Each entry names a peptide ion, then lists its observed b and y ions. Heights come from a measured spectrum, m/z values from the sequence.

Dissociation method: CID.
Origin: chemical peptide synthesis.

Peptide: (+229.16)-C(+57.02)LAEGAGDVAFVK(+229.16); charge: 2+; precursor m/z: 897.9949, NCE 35
376.28	47.0 y1
390.20	33.0 b1
475.34	42.0 y2
503.28	34.0 b2
546.82	5.0 y9²⁺
574.32	39.0 b3
622.41	33.0 y3
693.45	40.0 y4
703.36	80.0 b4
760.39	26.0 b5
792.52	97.0 y5
831.42	44.0 b6
907.55	9.0 y6
964.57	45.0 y7
1003.47	100.0 b8
1035.60	15.0 y8
1092.63	61.0 y9
1102.54	27.0 b9
1173.58	28.0 b10
1221.67	29.0 y10
1292.70	34.0 y11
1320.65	25.0 b11
1405.79	14.0 y12
1419.71	34.0 b12

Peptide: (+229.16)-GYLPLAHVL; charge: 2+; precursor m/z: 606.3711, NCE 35
368.23	3.0 y3
439.27	1.0 y4
491.29	100.0 b7²⁺
540.82	83.0 b8²⁺
563.34	4.0 b3
649.40	2.0 y6
773.48	5.0 b5
844.51	25.0 b6
981.57	1.0 b7

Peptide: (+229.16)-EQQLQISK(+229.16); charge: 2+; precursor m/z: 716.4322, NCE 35
352.73	2.8 y4²⁺
359.21	55.6 b1
376.28	100.0 y1
463.31	61.1 y2
473.30	55.6 y6²⁺
487.27	44.4 b2
537.33	11.1 y7²⁺
576.39	55.6 y3
615.33	91.7 b3
704.45	90.3 y4
728.41	30.6 b4
817.53	52.8 y5
856.47	65.3 b5
945.59	30.6 y6
969.56	37.5 b6
1056.59	51.4 b7
1073.65	44.4 y7

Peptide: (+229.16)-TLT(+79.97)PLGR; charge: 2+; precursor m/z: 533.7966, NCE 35
175.12	3.0 y1
232.14	5.0 y2
331.22	2.0 b1
442.28	100.0 y4
444.30	4.0 b2
625.32	4.0 b3
722.37	7.0 b4
835.45	6.0 b5
892.47	3.0 b6

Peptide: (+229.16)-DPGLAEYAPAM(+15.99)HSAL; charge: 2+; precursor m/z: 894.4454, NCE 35
345.20	28.0 b1
427.23	7.0 y4
574.27	4.0 y5
612.36	9.0 b4
645.30	5.0 y6
683.39	8.0 b5
722.35	3.0 y14²⁺
742.36	44.0 y7
749.86	31.0 b12²⁺
793.38	52.0 b13²⁺
812.44	18.0 b6
813.39	17.0 y8
828.90	52.0 b14²⁺
975.50	30.0 b7
976.46	14.0 y9
1046.54	100.0 b8
1105.50	4.0 y10
1143.59	2.0 b9
1176.54	3.0 y11
1214.63	12.0 b10
1289.62	1.0 y12
1361.66	20.0 b11
1443.69	25.0 y14

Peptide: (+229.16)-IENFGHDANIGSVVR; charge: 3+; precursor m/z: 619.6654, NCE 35
274.19	1.0 y2
343.25	2.0 b1
373.26	1.0 y3
460.29	5.0 y4
464.25	18.0 b6²⁺
472.30	6.0 b2
517.31	43.0 y5
521.76	100.0 b7²⁺
534.28	21.0 y10²⁺
557.28	39.0 b8²⁺
562.79	5.0 y11²⁺
586.34	11.0 b3
630.39	14.0 y6
636.33	2.0 y12²⁺
670.84	32.0 b10²⁺
693.35	4.0 y13²⁺
699.35	8.0 b11²⁺
733.41	13.0 b4
742.87	3.0 b12²⁺
744.44	26.0 y7
757.87	2.0 y14²⁺
790.43	40.0 b5
792.40	10.0 b13²⁺
815.47	31.0 y8
841.94	9.0 b14²⁺
927.49	2.0 b6
930.50	31.0 y9
1067.56	1.0 y10

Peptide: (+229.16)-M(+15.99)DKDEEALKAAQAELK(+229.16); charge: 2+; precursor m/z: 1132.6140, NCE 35
376.28	24.0 y1
377.21	10.0 b1
489.36	22.0 y2
620.33	15.0 b3
653.33	6.0 b9²⁺
689.44	11.0 y4
724.37	1.0 b11²⁺
735.35	1.0 b4
788.40	1.0 b12²⁺
817.50	7.0 y5
822.95	1.0 y13²⁺
864.40	1.0 b5
888.54	2.0 y6
944.51	3.0 y15²⁺
1064.48	2.0 b7
1087.67	71.0 y8
1177.56	100.0 b8
1200.75	2.0 y9
1305.66	2.0 b9
1575.79	2.0 b12
1644.90	9.0 y13
1775.87	1.0 b14
1888.02	5.0 y15
1888.95	17.0 b15

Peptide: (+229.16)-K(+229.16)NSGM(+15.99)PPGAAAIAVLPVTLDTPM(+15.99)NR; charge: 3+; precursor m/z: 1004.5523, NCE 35
496.78	1.0 b5²⁺
533.25	2.0 y4
580.29	3.0 y10²⁺
622.35	1.0 b8²⁺
634.30	9.0 y5
636.83	2.0 y11²⁺
657.87	4.0 b9²⁺
693.38	12.0 b10²⁺
728.90	17.0 b11²⁺
749.32	4.0 y6
785.44	35.0 b12²⁺
820.96	38.0 b13²⁺
862.41	4.0 y7
870.50	100.0 b14²⁺
913.50	5.0 y18²⁺
927.04	94.0 b15²⁺
963.46	5.0 y8
975.57	1.0 b16²⁺
992.56	4.0 b5
1025.10	2.0 b17²⁺
1062.52	2.0 y9
1075.62	2.0 b18²⁺
1159.58	74.0 y10
1189.68	8.0 b20²⁺
1240.20	3.0 b21²⁺
1272.66	14.0 y11
1371.73	7.0 y12
1442.77	7.0 y13
1555.85	2.0 y14
1626.89	1.0 y15
1853.07	2.0 b15

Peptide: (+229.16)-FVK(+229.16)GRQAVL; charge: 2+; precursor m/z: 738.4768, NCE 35
377.24	11.0 b1
445.80	2.0 b4²⁺
476.31	7.0 b2
500.83	2.0 y7²⁺
523.85	14.0 b5²⁺
550.36	6.0 y8²⁺
586.37	3.0 y5
587.88	15.0 b6²⁺
623.40	65.0 b7²⁺
643.39	14.0 y6
672.93	100.0 b8²⁺
833.56	10.0 b3
890.59	2.0 b4
1000.65	12.0 y7
1046.69	2.0 b5
1099.71	15.0 y8

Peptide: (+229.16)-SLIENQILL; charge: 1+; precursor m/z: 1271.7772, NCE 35
430.29	6.0 b2
543.37	12.0 b3
672.41	19.0 b4
786.46	16.0 b5
914.51	76.0 b6
1027.60	100.0 b7
1140.68	86.0 b8

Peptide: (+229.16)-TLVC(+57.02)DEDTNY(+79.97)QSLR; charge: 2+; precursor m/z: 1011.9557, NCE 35
331.22	9.0 b1
375.24	4.0 y3
444.30	20.0 b2
503.29	6.0 y4
543.37	36.0 b3
603.25	3.0 y9²⁺
660.76	2.0 y10²⁺
703.40	13.0 b4
746.32	11.0 y5
790.31	4.0 y12²⁺
818.43	83.0 b5
846.85	8.0 y13²⁺
860.37	12.0 y6
947.47	100.0 b6
961.41	96.0 y7
1062.50	76.0 b7
1076.44	15.0 y8
1163.55	7.0 b8
1205.48	26.0 y9
1277.59	5.0 b9
1320.51	11.0 y10
1480.54	14.0 y11
1520.62	6.0 b10
1579.61	12.0 y12
1648.68	6.0 b11
1692.69	11.0 y13
1848.79	6.0 b13

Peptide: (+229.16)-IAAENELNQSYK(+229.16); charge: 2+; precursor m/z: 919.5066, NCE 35
343.25	44.0 b1
376.28	46.0 y1
414.29	49.0 b2
485.33	39.0 b3
539.34	47.0 y2
614.37	73.0 b4
626.37	66.0 y3
728.41	35.0 b5
754.43	38.0 y4
857.46	77.0 b6
868.47	73.0 y5
970.54	51.0 b7
981.56	71.0 y6
1084.58	36.0 b8
1110.60	28.0 y7
1212.64	43.0 b9
1224.64	73.0 y8
1299.67	27.0 b10
1353.68	40.0 y9
1424.72	55.0 y10
1462.74	22.0 b11
1495.76	100.0 y11

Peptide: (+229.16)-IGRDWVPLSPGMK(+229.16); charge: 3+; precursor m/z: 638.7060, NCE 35
331.20	25.9 y4²⁺
336.21	33.3 b4²⁺
343.25	7.4 b1
374.71	11.1 y5²⁺
376.28	40.7 y1
400.28	3.7 b2
429.25	14.8 b5²⁺
478.78	37.0 b6²⁺
479.78	14.8 y7²⁺
507.32	18.5 y2
527.31	33.3 b7²⁺
529.32	14.8 y8²⁺
556.38	14.8 b3
564.34	37.0 y3
583.85	55.6 b8²⁺
622.36	14.8 y9²⁺
627.36	74.1 b9²⁺
661.39	100.0 y4
671.40	7.4 b4
675.89	7.4 b10²⁺
704.40	11.1 b11²⁺
748.42	40.7 y5
769.92	22.2 b12²⁺
786.43	14.8 y12²⁺
857.48	7.4 b5
861.51	11.1 y6
956.55	33.3 b6
958.56	33.3 y7
1166.69	7.4 b8
1243.71	3.7 y9
1253.72	14.8 b9

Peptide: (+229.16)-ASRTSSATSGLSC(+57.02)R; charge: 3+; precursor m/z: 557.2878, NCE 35
175.12	15.7 y1
268.14	3.9 y4²⁺
272.67	21.6 b3²⁺
301.21	15.7 b1
323.20	7.8 b4²⁺
335.15	7.8 y2
340.16	5.9 y6²⁺
366.71	2.0 b5²⁺
388.24	11.8 b2
390.69	2.0 y7²⁺
410.23	17.7 b6²⁺
422.18	31.4 y3
426.21	2.0 y8²⁺
445.75	15.7 b7²⁺
469.72	3.9 y9²⁺
496.27	23.5 b8²⁺
513.24	17.7 y10²⁺
535.27	43.1 y4
539.79	41.2 b9²⁺
568.30	74.5 b10²⁺
592.29	52.9 y5
624.84	100.0 b11²⁺
641.81	3.9 y12²⁺
645.39	3.9 b4
668.36	86.3 b12²⁺
679.32	58.8 y6
685.33	13.7 y13²⁺
732.42	2.0 b5
748.37	66.7 b13²⁺
780.37	49.0 y7
819.45	3.9 b6
851.40	15.7 y8
890.49	2.0 b7
938.44	9.8 y9
1025.47	9.8 y10
1126.52	9.8 y11
1135.59	5.9 b10